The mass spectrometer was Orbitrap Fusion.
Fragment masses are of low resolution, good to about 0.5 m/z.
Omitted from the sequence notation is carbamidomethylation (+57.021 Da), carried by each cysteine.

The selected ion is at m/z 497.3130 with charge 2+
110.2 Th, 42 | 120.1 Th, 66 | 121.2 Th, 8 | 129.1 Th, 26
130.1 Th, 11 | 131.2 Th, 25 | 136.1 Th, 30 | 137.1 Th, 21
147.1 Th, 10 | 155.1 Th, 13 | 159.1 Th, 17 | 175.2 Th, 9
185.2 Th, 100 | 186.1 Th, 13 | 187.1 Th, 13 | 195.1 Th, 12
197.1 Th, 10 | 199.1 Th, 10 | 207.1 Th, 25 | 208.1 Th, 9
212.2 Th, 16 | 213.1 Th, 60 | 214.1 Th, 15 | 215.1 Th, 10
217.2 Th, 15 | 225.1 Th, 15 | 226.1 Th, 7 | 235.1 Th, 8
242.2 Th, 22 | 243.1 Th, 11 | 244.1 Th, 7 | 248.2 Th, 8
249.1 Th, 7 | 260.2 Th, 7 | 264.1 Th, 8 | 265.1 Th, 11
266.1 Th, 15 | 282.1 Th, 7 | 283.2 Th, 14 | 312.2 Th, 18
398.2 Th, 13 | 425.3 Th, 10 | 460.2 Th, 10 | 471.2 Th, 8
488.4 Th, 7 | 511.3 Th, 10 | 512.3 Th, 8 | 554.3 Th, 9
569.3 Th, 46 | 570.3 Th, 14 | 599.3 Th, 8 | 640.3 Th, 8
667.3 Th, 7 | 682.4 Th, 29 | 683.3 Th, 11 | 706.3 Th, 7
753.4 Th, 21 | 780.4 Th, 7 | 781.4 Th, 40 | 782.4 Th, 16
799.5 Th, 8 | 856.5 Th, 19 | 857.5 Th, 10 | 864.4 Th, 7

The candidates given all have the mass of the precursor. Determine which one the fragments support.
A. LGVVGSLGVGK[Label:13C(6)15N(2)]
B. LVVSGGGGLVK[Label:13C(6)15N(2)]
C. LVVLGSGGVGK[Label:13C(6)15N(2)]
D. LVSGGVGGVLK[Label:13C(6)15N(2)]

Candidate C: LVVLGSGGVGK[Label:13C(6)15N(2)].

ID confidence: near certain
Assignments: 185.2 a2, 213.1 b2, 569.3 y7, 781.4 y9, 682.4 y8, 312.2 b3, 212.2 y2, 570.3 y7 isotope, 155.1 y1, 195.1 b2-18 or y2-17, 425.3 y5 or b4, 512.3 y6, 488.4 precursor-18^2